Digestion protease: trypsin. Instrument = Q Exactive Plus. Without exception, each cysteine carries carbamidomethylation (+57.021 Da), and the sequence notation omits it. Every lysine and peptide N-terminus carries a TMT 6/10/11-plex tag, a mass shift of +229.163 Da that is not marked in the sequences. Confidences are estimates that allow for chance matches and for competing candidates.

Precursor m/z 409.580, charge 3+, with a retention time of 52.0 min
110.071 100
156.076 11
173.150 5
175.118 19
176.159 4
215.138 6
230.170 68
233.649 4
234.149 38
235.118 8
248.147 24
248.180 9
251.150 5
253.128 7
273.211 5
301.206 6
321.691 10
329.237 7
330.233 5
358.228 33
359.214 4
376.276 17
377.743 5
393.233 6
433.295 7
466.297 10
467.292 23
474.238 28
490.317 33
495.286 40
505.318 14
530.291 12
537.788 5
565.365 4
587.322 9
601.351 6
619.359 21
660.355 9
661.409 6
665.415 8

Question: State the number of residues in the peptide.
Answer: It has 8 residues.

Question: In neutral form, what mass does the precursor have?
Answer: The calculation (m/z − 1.00728) × 3 returns 1225.718 Da.

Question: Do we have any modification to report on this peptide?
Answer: No modifications to list.

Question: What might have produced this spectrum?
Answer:
- AGHLEGGK [almost certain]

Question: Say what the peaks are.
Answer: 110.071 [immonium H]; 230.170 [cleaved tag]; 248.147 [b3++]; 251.150 [HL internal]; 273.211 [a1]; 301.206 [b1]; 330.233 [a2]; 358.228 [b2]; 376.276 [y1]; 433.295 [y2]; 467.292 [a3]; 490.317 [y3]; 495.286 [b3]; 601.351 [y4-H2O]; 619.359 [y4]

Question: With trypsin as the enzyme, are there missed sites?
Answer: No missed sites.

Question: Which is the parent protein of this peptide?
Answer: Kallikrein 1 (KLK1, A0A9L0TH28), residues 205 to 212; it is shared, with other genes numbering 3.

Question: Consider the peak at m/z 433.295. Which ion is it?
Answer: Ion y2 is the peak at m/z 433.295: the last 2 residues (GK), charge 1+.